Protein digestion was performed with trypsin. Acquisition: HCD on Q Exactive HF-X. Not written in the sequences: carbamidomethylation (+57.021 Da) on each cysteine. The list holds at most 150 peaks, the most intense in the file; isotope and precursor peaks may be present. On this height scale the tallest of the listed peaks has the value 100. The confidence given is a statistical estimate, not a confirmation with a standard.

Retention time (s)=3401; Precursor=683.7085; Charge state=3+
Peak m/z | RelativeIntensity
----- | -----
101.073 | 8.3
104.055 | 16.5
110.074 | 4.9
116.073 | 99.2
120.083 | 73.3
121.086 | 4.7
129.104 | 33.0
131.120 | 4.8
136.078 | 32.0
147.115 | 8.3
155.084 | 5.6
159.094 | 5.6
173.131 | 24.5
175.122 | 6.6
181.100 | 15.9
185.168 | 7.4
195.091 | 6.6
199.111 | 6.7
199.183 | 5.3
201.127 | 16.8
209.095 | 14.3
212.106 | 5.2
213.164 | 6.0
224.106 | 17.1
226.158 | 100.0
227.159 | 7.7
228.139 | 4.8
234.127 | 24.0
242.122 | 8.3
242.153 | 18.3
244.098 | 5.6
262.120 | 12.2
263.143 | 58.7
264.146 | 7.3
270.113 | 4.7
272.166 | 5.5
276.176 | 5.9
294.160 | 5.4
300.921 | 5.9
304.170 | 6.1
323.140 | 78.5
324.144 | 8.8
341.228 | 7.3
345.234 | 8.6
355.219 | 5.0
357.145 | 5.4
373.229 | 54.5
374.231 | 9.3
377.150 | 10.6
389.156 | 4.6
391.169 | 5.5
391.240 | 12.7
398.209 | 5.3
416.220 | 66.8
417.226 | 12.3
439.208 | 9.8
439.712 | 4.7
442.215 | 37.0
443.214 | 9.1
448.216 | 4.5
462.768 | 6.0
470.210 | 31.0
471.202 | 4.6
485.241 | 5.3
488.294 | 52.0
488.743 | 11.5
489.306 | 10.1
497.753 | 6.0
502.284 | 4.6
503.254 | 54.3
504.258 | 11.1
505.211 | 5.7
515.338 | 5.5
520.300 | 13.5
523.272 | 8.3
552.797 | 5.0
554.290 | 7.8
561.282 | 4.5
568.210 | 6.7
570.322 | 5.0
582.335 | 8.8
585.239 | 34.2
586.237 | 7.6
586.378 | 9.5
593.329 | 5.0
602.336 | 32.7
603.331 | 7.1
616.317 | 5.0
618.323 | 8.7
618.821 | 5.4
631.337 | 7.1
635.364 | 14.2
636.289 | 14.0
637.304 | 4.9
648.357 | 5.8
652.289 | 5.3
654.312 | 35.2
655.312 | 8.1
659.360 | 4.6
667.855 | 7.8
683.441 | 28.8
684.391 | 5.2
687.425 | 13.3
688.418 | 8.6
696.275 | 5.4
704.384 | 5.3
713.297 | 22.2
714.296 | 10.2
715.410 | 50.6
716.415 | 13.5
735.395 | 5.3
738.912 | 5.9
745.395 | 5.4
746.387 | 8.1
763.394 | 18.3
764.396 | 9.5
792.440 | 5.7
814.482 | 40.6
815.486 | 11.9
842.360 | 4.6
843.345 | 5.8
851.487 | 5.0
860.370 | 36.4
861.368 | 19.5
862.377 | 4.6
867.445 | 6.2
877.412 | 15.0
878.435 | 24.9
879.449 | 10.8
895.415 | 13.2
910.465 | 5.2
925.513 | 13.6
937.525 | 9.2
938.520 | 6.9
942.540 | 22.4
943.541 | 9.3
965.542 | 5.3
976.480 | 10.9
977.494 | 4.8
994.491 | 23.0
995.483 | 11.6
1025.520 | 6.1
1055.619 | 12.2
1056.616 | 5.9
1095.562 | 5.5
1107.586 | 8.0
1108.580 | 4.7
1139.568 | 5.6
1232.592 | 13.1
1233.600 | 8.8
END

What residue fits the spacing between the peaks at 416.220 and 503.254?
For a gap of 87.034, the match is serine (S), with residue mass 87.032.

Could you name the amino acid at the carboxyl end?
K, lysine.

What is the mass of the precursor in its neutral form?
From (m/z − 1.00728) × 3 we get 2048.104 Da.

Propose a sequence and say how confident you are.
- GHVGATMPGSVLQVLVSPGDK (0.99)

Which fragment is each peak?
[(147.115, "y1+"), (416.220, "y4+"), (503.254, "y5+"), (715.410, "y7+"), (814.482, "y8+"), (942.540, "y9+"), (1055.619, "y10+"), (195.091, "b2+"), (294.160, "b3+"), (523.272, "b6+"), (654.312, "b7+"), (895.415, "b10+"), (448.216, "b10++"), (994.491, "b11+"), (497.753, "b11++"), (1107.586, "b12+"), (554.290, "b12++"), (618.323, "b13++"), (667.855, "b14++"), (129.104, "y1-H2O+"), (398.209, "y4-H2O+"), (485.241, "y5-H2O+"), (925.513, "y9-NH3+"), (462.768, "y9-H2O++"), (877.412, "b10-H2O+"), (439.208, "b10-H2O++"), (976.480, "b11-H2O+"), (488.743, "b11-H2O++"), (228.139, "VGA internal"), (270.113, "PGD internal"), (357.145, "SPGD internal"), (582.335, "PGSVLQ internal"), (101.073, "imm Q"), (104.055, "imm M"), (110.074, "imm H"), (417.226, "y4+ isotope"), (439.712, "b10-H2O++ isotope"), (504.258, "y5+ isotope"), (618.821, "b13++ isotope"), (655.312, "b7+ isotope"), (716.415, "y7+ isotope"), (815.486, "y8+ isotope"), (943.541, "y9+ isotope"), (1056.616, "y10+ isotope"), (1108.580, "b12+ isotope")]

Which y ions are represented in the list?
y1, y4, y5, y7, y8, y9 and y10.

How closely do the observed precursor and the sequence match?
m/z calculated: 683.6981. Resulting error: +15.2 ppm.

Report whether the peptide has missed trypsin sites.
No missed sites.

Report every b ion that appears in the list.
b2, b3, b6, b7, b10, b11, b12, b13 and b14.